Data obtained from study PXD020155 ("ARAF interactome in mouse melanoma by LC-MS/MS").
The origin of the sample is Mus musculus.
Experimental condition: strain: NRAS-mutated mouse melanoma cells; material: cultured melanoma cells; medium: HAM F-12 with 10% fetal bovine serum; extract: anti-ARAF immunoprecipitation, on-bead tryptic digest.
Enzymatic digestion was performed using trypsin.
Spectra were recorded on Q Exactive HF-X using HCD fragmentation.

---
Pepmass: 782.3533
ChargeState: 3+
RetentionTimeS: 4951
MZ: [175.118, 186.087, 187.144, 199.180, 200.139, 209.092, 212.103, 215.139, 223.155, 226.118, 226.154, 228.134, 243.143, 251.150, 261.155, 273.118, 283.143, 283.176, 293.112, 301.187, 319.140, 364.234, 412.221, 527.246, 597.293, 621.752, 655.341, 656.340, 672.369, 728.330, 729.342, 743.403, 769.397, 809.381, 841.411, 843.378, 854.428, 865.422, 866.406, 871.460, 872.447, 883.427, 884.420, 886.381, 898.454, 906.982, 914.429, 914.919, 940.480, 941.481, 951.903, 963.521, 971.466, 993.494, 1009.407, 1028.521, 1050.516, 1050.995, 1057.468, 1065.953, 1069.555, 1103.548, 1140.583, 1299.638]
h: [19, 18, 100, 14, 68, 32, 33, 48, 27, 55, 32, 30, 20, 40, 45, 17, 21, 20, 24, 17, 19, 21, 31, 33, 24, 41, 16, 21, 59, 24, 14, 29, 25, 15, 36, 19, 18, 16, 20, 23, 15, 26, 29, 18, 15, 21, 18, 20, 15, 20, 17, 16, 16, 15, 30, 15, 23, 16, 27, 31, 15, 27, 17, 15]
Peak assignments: 175.12 = y1, 187.14 = a2, 215.14 = b2, 273.12 = SAN internal, 597.29 = y5, 728.33 = y6, 841.41 = y7, 886.38 = y16++, 940.48 = y8, 951.90 = y17++, 1009.41 = y18++, 1065.95 = y19++, 1103.55 = y9
Possible identities:
1. TIIDMSSANGVDYVIMGMPHR, carrying a potassium ion in place of a proton (+37.956 Da) at an undetermined site: 0.90
Observed mass: 2344.038 Da